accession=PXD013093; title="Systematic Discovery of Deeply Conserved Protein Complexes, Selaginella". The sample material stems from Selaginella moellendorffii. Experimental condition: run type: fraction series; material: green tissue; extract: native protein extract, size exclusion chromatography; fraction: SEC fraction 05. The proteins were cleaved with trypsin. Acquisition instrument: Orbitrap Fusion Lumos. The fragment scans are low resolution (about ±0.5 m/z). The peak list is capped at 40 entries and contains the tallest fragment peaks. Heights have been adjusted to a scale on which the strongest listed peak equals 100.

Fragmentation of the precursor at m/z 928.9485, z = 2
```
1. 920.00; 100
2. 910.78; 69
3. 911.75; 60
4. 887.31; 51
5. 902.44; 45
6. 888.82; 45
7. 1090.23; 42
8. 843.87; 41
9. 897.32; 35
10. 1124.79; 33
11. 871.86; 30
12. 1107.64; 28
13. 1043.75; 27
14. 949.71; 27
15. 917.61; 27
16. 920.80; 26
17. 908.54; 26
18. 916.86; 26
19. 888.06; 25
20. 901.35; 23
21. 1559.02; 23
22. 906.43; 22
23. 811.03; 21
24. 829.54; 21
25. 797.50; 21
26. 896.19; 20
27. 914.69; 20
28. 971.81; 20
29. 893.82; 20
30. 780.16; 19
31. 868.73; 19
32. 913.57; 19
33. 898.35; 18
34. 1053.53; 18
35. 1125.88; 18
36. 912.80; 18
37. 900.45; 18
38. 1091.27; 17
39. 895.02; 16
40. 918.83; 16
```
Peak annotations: 797.50 y6, 868.73 y7 +A, 1124.79 y9 +QQ, 1559.02 y13, 780.16 y13++, 829.54 y14++ +V, 1107.64 y9-NH3, 1043.75 b10-NH3, 920.00 precursor-H2O++, 1125.88 y9 13C
Top candidate: QAVTSM(ox)VQQAMQYLDK (confidence 90%)
Chemical formula: C78H129N21O27S2; Calculated mass: 1855.8808 Da; Precursor mass error: +0.9 ppm; Matched intensity: 26%; Order not fixed by the main ion series: Q1-A2, T4-V7, M11-K16